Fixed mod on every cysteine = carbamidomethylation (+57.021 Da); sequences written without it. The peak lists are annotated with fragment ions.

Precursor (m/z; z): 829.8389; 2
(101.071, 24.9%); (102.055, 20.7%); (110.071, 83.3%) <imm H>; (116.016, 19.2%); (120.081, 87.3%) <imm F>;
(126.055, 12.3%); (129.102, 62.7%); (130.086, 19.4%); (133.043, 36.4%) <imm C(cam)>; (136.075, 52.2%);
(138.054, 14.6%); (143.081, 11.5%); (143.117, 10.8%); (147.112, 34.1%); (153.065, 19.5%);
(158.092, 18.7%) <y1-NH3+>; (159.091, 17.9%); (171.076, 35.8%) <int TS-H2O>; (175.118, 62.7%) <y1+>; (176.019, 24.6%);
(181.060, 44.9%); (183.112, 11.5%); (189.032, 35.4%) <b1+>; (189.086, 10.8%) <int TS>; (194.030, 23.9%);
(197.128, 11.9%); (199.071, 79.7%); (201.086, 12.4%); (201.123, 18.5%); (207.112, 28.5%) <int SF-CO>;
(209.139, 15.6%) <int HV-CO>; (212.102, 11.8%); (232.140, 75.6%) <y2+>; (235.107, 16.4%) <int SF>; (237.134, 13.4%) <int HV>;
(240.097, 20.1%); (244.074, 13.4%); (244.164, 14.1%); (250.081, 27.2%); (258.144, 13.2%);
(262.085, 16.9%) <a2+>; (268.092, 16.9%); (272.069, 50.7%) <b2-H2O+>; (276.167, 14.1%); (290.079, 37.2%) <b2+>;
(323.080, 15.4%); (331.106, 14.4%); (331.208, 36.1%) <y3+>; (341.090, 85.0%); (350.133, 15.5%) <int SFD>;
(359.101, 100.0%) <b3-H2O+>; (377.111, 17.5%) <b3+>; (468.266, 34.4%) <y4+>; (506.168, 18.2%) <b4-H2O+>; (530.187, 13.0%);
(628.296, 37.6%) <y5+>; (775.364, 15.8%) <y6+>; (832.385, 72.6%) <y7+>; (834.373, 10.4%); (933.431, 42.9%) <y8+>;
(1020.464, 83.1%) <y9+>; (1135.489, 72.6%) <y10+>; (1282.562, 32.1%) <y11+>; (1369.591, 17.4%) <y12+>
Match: (fo)-CTSFDSTGFCHVGR, probable
Modifications: formylation on the N-terminus; Theoretical neutral mass: 1657.6613 Da; Mass error: +1.2 ppm; Cleavages seen: 13 of 13; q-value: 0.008; Precursor neutral mass: 1657.663 Da

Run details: The sample was obtained from Rattus norvegicus. Experimental condition: method: nanoLC-MS/MS, data-dependent acquisition, label-free. Enzymatic digestion was performed using trypsin.